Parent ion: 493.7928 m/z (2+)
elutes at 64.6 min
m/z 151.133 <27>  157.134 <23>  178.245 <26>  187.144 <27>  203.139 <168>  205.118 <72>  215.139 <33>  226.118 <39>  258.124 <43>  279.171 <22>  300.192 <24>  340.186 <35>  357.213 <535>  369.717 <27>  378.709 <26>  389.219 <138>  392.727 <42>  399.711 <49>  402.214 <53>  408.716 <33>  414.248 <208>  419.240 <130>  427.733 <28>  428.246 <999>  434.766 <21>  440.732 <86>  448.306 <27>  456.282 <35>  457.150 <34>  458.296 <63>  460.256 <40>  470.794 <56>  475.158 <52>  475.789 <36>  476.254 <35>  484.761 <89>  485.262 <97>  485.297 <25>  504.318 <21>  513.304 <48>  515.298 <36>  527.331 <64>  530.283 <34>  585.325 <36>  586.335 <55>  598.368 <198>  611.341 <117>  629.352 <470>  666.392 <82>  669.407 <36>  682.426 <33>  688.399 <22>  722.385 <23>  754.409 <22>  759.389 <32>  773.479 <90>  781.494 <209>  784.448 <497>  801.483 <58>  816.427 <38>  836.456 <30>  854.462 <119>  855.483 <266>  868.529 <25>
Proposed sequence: GRVTLAWAL
Confidence: very high, 99%
Other candidates: none in contention
PTMs: none
Elemental formula: C46H75N13O11
Theoretical neutral mass: 985.5709 Da
Precursor error: +0.1 ppm
Explained intensity: 46%
From protein: Mitochondrial sodium/calcium exchanger protein (SLC8B1, Q6J4K2)
Location: 223-231
Species: Homo sapiens
Order not fixed by the main ion series: G1-T4
Marked peaks: 203.139 = y2; 389.219 = y3; 460.256 = y4; 414.248 = b4; 527.331 = b5; 598.368 = b6; 784.448 = b7; 392.727 = b7^2; 855.483 = b8; 428.246 = b8^2; 419.240 = b8-H2O^2; 187.144 = TL-CO internal; 215.139 = TL internal; 258.124 = AW internal
Likely also present: ALLDRIVSV, 2+, precursor 493.31. Ions: 205.118 = y2; 682.426 = b6; 688.399 = y6; 781.494 = b7; 801.483 = y7; 868.529 = b8

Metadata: The sample originates from Homo sapiens. The sample: material: CD34-enriched hematopoietic progenitor cells from mobilized blood; clinical group: benign (no hematological malignancy); extract: HLA class I peptides (W6/32 immunoaffinity); method: nano-LC-MS/MS, Orbitrap Fusion Lumos, CID, positive. Sample preparation did not include digestion with a protease. The data were collected using CID fragmentation.